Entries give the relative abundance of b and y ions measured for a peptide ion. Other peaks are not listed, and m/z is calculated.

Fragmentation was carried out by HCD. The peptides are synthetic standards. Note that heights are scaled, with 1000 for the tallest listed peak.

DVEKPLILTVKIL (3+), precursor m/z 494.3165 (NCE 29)
m/z=132.102; y=120; ion=y1
m/z=187.144; y=60; ion=y3(2+)
m/z=215.103; y=250; ion=b2
m/z=245.186; y=100; ion=y2
m/z=287.202; y=110; ion=y5(2+)
m/z=341.692; y=30; ion=b6(2+)
m/z=343.744; y=180; ion=y6(2+)
m/z=344.145; y=50; ion=b3
m/z=373.281; y=380; ion=y3
m/z=398.234; y=20; ion=b7(2+)
m/z=472.240; y=50; ion=b4
m/z=472.349; y=290; ion=y4
m/z=505.355; y=60; ion=y9(2+)
m/z=569.293; y=30; ion=b5
m/z=569.402; y=60; ion=y10(2+)
m/z=573.397; y=800; ion=y5
m/z=633.923; y=160; ion=y11(2+)
m/z=675.424; y=50; ion=b12(2+)
m/z=682.377; y=1000; ion=b6
m/z=686.481; y=460; ion=y6
m/z=795.461; y=940; ion=b7
m/z=799.565; y=40; ion=y7
m/z=908.545; y=80; ion=b8
m/z=1009.702; y=80; ion=y9
m/z=1108.661; y=20; ion=b10

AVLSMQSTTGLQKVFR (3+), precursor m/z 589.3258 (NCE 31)
m/z=171.113; y=820; ion=b2
m/z=175.119; y=180; ion=y1
m/z=284.197; y=148; ion=b3
m/z=322.187; y=164; ion=y2
m/z=371.229; y=82; ion=b4
m/z=421.256; y=148; ion=y3
m/z=424.261; y=66; ion=y7(2+)
m/z=474.785; y=82; ion=y8(2+)
m/z=525.309; y=131; ion=y9(2+)
m/z=549.351; y=131; ion=y4
m/z=568.825; y=475; ion=y10(2+)
m/z=632.854; y=410; ion=y11(2+)
m/z=677.409; y=180; ion=y5
m/z=698.374; y=541; ion=y12(2+)
m/z=741.890; y=1000; ion=y13(2+)
m/z=790.493; y=66; ion=y6
m/z=798.432; y=787; ion=y14(2+)
m/z=818.408; y=16; ion=b8
m/z=847.515; y=295; ion=y7
m/z=948.562; y=295; ion=y8
m/z=1049.610; y=246; ion=y9
m/z=1136.642; y=443; ion=y10
m/z=1264.701; y=115; ion=y11

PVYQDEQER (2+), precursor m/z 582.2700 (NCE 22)
m/z=175.119; y=50; ion=y1
m/z=197.128; y=490; ion=b2
m/z=304.162; y=20; ion=y2
m/z=360.192; y=120; ion=b3
m/z=432.220; y=40; ion=y3
m/z=484.209; y=150; ion=y7(2+)
m/z=488.250; y=100; ion=b4
m/z=533.744; y=30; ion=y8(2+)
m/z=561.263; y=90; ion=y4
m/z=603.277; y=60; ion=b5
m/z=676.290; y=230; ion=y5
m/z=732.320; y=10; ion=b6
m/z=804.348; y=190; ion=y6
m/z=860.378; y=10; ion=b7
m/z=967.412; y=1000; ion=y7
m/z=989.421; y=30; ion=b8
m/z=1066.480; y=110; ion=y8